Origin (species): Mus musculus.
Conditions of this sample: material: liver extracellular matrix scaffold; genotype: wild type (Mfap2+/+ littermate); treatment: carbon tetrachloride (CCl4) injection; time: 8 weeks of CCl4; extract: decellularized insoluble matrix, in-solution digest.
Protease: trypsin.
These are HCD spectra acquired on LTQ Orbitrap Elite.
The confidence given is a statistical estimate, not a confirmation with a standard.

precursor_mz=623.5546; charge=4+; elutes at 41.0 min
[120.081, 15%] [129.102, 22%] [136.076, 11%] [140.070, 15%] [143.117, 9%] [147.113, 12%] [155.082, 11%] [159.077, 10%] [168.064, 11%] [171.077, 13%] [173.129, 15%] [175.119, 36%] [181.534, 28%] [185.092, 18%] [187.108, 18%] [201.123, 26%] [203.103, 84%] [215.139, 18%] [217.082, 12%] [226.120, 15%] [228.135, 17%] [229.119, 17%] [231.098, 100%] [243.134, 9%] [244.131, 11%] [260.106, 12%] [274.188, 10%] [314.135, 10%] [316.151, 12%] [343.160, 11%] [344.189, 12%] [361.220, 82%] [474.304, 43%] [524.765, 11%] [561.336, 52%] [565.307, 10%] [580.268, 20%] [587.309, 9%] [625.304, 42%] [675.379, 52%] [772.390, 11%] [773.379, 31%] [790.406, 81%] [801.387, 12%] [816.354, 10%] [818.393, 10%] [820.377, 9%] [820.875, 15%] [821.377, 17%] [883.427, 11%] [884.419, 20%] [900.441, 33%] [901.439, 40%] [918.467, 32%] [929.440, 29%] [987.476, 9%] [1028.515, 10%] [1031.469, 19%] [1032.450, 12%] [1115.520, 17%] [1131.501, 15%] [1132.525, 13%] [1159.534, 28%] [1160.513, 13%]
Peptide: TEIDKPSQ[Deamidated]MQVTDVQDNSISVR - fairly confident, 90%
Formula: C102H171N29O41S
Theoretical neutral mass: 2490.1908 Da
Mass error: -0.6 ppm
Bond coverage: 13 of 21
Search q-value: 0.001
Neutral mass: 2490.189 Da
Fragment annotation:
  175.119 y1
  274.188 y2
  361.220 y3
  474.304 y4
  561.336 y5
  675.379 y6
  790.406 y7
  918.467 y8
  231.098 b2
  587.309 b5
  900.441 b8
  1031.469 b9
  1159.534 b10
  580.268 b10^2
  344.189 y3-NH3
  772.390 y7-H2O
  773.379 y7-NH3
  901.439 y8-NH3
  203.103 a2
  173.129 VT-CO internal
  185.092 PS internal
  187.108 SV internal
  201.123 VT internal
  215.139 EI-CO internal
  217.082 SQ[Deamidated] internal
  228.135 QV internal
  229.119 ID internal
  243.134 EI internal
  244.131 DK internal
  260.106 MQ internal
  314.135 PSQ[Deamidated] internal
  316.151 VTD internal
  343.160 DVQ internal